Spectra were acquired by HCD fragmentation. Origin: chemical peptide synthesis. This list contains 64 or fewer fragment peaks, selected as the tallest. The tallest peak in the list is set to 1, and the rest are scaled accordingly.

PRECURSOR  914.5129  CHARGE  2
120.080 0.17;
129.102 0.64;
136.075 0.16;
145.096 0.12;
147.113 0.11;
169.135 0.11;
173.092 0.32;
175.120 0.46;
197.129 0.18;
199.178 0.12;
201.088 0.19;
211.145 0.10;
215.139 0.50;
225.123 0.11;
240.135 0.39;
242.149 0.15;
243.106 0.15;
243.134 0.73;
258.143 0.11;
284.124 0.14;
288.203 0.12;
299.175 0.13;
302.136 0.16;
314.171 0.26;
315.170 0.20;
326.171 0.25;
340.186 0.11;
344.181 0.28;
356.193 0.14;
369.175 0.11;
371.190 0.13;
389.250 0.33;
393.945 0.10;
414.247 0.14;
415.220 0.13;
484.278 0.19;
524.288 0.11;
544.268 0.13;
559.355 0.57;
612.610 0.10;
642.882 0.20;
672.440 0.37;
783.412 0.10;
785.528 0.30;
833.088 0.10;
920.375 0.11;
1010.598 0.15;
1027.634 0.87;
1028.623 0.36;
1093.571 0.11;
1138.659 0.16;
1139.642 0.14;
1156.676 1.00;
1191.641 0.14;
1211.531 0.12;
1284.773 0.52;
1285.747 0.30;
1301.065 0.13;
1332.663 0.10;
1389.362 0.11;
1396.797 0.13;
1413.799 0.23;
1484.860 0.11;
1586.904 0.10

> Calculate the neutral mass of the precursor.
It comes to 1827.011 Da, via (m/z − 1.00728) × 2.

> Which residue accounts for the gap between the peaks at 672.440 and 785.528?
The gap comes to 113.088. The residue that fits is leucine or isoleucine (L/I), residue mass 113.084.

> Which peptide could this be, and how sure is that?
1. LETAEKENQILGITLR: 99%

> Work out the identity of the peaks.
y10: 1156.68
y9: 1027.63
b2: 243.13
y5: 559.36
y11: 1284.77
a2: 215.14
y1: 175.12
y6: 672.44
y3: 389.25
int TA: 173.09
y7: 785.53
b3: 344.18
b3-H2O: 326.17
y12: 1413.80
y11^2: 642.88
int AE: 201.09
y10-H2O: 1138.66
int ETA: 302.14
int QI: 242.15
y9-NH3: 1010.60
int NQI: 356.19
int ETA-H2O: 284.12
y10-NH3: 1139.64
b5: 544.27
b4: 415.22
y12-NH3: 1396.80
y2: 288.20
int TA-CO: 145.10
b2-H2O: 225.12
y13: 1484.86

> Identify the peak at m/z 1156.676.
The m/z 1156.676 peak is y10, meaning the last 10 residues (ENQILGITLR), charge 1+.